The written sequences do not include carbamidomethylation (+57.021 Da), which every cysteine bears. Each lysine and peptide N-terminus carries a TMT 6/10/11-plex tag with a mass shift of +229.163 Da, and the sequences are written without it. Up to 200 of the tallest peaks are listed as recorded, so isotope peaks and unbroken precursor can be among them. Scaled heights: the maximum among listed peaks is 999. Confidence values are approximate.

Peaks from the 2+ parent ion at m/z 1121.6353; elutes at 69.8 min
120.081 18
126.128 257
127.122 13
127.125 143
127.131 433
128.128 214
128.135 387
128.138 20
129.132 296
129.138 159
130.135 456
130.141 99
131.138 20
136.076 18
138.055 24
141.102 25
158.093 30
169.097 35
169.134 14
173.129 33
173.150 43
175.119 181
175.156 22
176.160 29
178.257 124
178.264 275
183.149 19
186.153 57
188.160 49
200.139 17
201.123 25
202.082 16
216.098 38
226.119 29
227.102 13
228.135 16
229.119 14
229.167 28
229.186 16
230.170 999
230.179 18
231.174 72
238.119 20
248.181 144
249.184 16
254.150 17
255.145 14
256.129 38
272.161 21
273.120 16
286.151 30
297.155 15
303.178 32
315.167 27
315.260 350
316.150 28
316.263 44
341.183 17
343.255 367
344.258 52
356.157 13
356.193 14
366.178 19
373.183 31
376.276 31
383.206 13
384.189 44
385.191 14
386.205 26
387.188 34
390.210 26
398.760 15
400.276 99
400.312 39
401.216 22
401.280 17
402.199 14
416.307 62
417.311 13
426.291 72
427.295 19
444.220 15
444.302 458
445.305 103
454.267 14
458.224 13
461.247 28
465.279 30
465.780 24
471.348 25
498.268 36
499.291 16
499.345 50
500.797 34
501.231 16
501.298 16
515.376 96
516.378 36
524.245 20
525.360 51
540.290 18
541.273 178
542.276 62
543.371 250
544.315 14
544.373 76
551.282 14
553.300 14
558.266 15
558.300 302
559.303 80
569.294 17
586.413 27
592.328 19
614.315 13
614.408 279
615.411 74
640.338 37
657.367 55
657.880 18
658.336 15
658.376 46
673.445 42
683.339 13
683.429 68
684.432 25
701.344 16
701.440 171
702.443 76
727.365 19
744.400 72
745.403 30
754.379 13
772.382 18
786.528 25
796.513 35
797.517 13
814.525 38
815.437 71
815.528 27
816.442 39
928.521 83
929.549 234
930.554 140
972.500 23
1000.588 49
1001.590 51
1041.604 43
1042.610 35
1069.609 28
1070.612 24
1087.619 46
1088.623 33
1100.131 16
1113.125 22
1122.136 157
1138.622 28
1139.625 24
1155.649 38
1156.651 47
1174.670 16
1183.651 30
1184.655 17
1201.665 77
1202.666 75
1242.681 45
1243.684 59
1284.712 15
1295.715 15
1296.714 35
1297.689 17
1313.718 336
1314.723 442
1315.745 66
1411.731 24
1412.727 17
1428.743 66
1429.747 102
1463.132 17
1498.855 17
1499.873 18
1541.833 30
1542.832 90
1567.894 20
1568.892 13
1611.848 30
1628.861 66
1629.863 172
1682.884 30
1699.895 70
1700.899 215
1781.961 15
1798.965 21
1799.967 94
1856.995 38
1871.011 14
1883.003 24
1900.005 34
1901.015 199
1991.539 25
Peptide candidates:
1. ITVASLDASNLLASVPASQR (prob. 99%)
Elemental formula: C94[13C]4H169N26[15N]O32 | Theoretical neutral mass: 2241.2532 Da | Precursor mass error: +1.3 ppm | Explained intensity: 78% | Cleavages seen: 19 of 19 | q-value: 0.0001 | Measured neutral mass: 2241.256 Da | Order not shown by the fragments: none
Marked peaks: 126.128 is tag reporter, 127.122 is tag reporter, 127.125 is tag reporter, 127.131 is tag reporter, 128.128 is tag reporter, 128.135 is tag reporter, 128.138 is tag reporter, 129.132 is tag reporter, 129.138 is tag reporter, 130.135 is tag reporter, 130.141 is tag reporter, 131.138 is tag reporter, 141.102 is PA-CO internal, 158.093 is y1-NH3, 169.097 is PA internal, 173.129 is TV-CO internal, 175.119 is y1, 200.139 is NL-CO internal, 201.123 is TV internal, 202.082 is SN internal, 216.098 is SQ internal, 228.135 is NL internal, 229.119 is LD internal, 230.170 is cleaved tag, 231.174 is cleaved tag+i, 238.119 is PAS-H2O internal, 254.150 is TVA-H2O internal, 256.129 is PAS internal, 272.161 is TVA internal, 273.120 is ASN internal, 286.151 is y2-NH3, 297.155 is SNL-H2O internal, 303.178 is y2, 315.167 is SNL internal, 315.260 is a1, 316.150 is SLD internal, 316.263 is a1+i, 343.255 is b1, 344.258 is b1+i, 373.183 is y3-NH3, 384.189 is PASQ internal, 385.191 is PASQ internal+i, 386.205 is ASNL internal, 387.188 is ASLD internal, 390.210 is y3, 416.307 is a2, 417.311 is a2+i, 426.291 is b2-H2O, 427.295 is b2-H2O+i, 444.220 is y4-NH3, 444.302 is b2, 445.305 is b2+i, 461.247 is y4, 515.376 is a3, 516.378 is a3+i, 525.360 is b3-H2O, 540.290 is y5-H2O, 541.273 is y5-NH3, 542.276 is y5-NH3+i, 543.371 is b3, 544.373 is b3+i, 558.300 is y5, 559.303 is y5+i, 586.413 is a4, 614.408 is b4, 615.411 is b4+i, 640.338 is y6-NH3, 657.367 is y6, 658.376 is y6+i, 673.445 is a5, 683.429 is b5-H2O, 684.432 is b5-H2O+i, 701.440 is b5, 702.443 is b5+i, 744.400 is y7, 745.403 is y7+i, 786.528 is a6, 796.513 is b6-H2O, 797.517 is b6-H2O+i, 814.525 is b6, 815.437 is y8, 815.528 is b6+i, 816.442 is y8+i, 928.521 is y9, 929.549 is b7, 930.554 is b7+i, 1000.588 is b8, 1001.590 is b8+i, 1041.604 is y10, 1042.610 is y10+i, 1069.609 is b9-H2O, 1070.612 is b9-H2O+i, 1087.619 is b9, 1088.623 is b9+i, 1113.125 is precursor-NH3^2, 1138.622 is y11-NH3, 1139.625 is y11-NH3+i, 1155.649 is y11, 1156.651 is y11+i, 1183.651 is b10-H2O, 1184.655 is b10-H2O+i, 1201.665 is b10, 1202.666 is b10+i, 1242.681 is y12, 1243.684 is y12+i, 1295.715 is y13-H2O, 1313.718 is y13, 1314.723 is y13+i, 1428.743 is y14, 1429.747 is y14+i, 1498.855 is b13, 1541.833 is y15, 1567.894 is b14-H2O, 1568.892 is b14-H2O+i, 1611.848 is y16-NH3, 1628.861 is y16, 1682.884 is y17-NH3, 1699.895 is y17, 1798.965 is y18, 1883.003 is y19-NH3, 1900.005 is y19

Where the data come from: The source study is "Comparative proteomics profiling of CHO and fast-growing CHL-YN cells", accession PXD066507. Sample source (organism): Cricetulus griseus. Experimental condition: tmt channels: CHO-K1-IgG cells, CHL-YN-IgG cells, lung tissue (triplicates); fraction: 24. The proteins had been digested by trypsin. Acquisition details: instrument Orbitrap Fusion Lumos, fragmentation HCD.